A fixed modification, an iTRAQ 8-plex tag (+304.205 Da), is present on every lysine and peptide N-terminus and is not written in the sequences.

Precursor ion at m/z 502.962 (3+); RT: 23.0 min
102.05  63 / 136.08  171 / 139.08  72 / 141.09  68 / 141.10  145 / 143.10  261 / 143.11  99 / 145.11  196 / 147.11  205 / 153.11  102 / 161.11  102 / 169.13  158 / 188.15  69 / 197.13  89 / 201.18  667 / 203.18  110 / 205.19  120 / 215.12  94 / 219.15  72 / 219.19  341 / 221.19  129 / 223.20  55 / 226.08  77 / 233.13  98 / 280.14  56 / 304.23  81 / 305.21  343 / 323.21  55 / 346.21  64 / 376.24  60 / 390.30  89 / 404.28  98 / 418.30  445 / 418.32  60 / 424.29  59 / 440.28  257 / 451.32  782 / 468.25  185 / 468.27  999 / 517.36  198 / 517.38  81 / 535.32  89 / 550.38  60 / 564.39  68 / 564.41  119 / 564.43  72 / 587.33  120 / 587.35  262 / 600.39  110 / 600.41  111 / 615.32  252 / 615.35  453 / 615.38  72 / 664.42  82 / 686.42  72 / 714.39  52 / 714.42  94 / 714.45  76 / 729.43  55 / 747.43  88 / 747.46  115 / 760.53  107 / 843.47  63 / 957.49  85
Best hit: YFVENVK
Certainty: very high, 99%
Modified residues: only the fixed ones
Molecular formula: C57[13C]14H111N15[15N]2O18
Calculated monoisotopic mass: 1505.8703 Da
Intensity explained: 37%
Protein's organism: Thermococcus eurythermalis
Peaks accounted for: [(102.05, "Imm-E"), (136.08, "Imm-Y"), (305.21, "intact tag"), (440.28, "a1"), (451.32, "y1"), (468.27, "b1"), (550.38, "y2"), (587.35, "a2"), (615.35, "b2"), (664.42, "y3"), (686.42, "a3"), (714.42, "b3"), (843.47, "b4"), (957.49, "b5")]

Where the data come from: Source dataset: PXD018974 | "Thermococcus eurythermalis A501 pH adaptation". Sample species: Thermococcus eurythermalis. Sample details: strain: A501; material: cells; medium: Thermococcales rich medium; time: mid-exponential phase; mixed conditions: pH 4, pH 7 (control), pH 9; genome: CP008887-CP008888. Enzymatic digestion was performed using trypsin. Which instrument? TripleTOF 5600.